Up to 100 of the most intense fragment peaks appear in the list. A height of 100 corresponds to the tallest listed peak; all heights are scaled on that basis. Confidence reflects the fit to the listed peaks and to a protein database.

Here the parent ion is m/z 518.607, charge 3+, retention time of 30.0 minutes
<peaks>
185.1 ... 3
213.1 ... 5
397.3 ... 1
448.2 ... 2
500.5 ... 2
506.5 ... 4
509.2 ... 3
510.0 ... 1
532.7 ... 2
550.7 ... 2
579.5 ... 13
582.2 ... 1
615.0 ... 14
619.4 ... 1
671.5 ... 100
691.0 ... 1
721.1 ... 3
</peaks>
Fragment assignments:
y11++	579.5
y12++ +A	615.0
y13++ +L	671.5
y14++ +V	721.1
b2 +IV	213.1
y9-H2O++	506.5
a2	185.1
Ranking: {"IVLAGAGGIDHQQM(ox)K": 0.90}
Mods: oxidation on M14
Explained intensity: 90%
Bond coverage: 4 of 14
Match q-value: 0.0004
Measured neutral mass: 1552.799 Da

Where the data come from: The biological material was derived from Magallana gigas. Protein digestion was performed with trypsin. These are CID spectra. Expect fragment mass errors of up to 0.5 m/z.